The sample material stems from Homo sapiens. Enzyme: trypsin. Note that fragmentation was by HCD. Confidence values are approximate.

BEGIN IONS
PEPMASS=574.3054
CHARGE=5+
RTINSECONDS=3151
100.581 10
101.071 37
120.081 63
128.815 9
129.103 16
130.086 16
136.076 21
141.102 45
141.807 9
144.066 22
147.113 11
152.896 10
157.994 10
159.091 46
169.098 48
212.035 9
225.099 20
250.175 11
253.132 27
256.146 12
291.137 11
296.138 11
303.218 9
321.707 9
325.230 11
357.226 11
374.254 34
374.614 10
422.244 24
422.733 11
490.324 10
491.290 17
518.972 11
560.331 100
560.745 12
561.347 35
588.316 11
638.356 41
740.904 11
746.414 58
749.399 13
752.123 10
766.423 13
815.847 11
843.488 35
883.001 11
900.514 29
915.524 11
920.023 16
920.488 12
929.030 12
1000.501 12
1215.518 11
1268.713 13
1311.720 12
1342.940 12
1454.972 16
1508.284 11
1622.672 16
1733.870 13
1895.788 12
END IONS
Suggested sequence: PAFLRDPN[Deamidated]GTFNPRALAQGPWWARK
How sure: about even, 50%
Other candidates: PAFLRDPNGTFNPRALAQGPWWARK picked at isotope +1 [less likely, 35%]
Protein: 1-phosphatidylinositol 4,5-bisphosphate phosphodiesterase delta-1 (PLCD1, P51178) | Measured neutral mass: 2866.491 Da
Marked peaks for the first candidate:
  147.11 y(1)+
  303.22 y(2)+
  374.25 y(3)+
  560.33 y(4)+
  746.41 y(5)+
  422.24 y(6)++
  169.10 b(2)+
  920.49 b(17)++
  129.10 y(1)-H2O+
  130.09 y(1)-NH3+
  357.23 y(3)-NH3+
  141.10 a(2)+
  101.07 imm(Q)
  120.08 imm(F)
  159.09 imm(W)